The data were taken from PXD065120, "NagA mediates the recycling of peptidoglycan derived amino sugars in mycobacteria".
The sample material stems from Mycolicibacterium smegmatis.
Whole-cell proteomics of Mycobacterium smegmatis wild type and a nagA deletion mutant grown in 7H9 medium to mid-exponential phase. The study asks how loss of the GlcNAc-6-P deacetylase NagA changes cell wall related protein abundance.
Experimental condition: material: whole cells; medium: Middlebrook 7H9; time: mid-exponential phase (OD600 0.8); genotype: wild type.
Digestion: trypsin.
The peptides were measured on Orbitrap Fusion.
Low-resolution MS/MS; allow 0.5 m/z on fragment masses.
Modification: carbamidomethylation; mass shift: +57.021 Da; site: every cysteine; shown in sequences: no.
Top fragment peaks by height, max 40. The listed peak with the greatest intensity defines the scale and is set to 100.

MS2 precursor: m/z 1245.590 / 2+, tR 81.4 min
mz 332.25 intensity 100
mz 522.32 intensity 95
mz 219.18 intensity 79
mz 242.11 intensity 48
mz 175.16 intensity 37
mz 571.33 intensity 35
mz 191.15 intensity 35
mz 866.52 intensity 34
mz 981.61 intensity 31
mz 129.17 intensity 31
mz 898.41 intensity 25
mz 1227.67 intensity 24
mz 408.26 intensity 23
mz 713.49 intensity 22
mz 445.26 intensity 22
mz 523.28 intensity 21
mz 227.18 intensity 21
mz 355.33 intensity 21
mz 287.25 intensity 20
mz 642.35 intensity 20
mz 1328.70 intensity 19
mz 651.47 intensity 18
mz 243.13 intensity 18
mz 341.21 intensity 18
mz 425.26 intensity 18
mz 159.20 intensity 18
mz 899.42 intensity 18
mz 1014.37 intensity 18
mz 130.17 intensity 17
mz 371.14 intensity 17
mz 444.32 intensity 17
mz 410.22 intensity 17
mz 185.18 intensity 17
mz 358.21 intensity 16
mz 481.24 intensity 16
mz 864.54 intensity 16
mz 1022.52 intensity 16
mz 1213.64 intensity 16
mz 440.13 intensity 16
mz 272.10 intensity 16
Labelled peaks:
y1 +R	175.16
y3 +HI	425.26
y4 +P	522.32
y5 +E	651.47
y7 +NT	866.52
y8 +D	981.61
y10 +FV	1227.67
y11 +T	1328.70
b2 +AF	219.18
b3 +L	332.25
b4 +L	445.26
y3-NH3	408.26
a2	191.15
y4 M+1	523.28
Proposed sequence: AFLLQGGDCAETFVDNTEPHIR
Confidence: firm
Elemental formula: C108H164N30O36S | Theoretical neutral mass: 2489.1645 Da | Cleavages seen: 11 of 21 | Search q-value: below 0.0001 | Observed mass: 2489.165 Da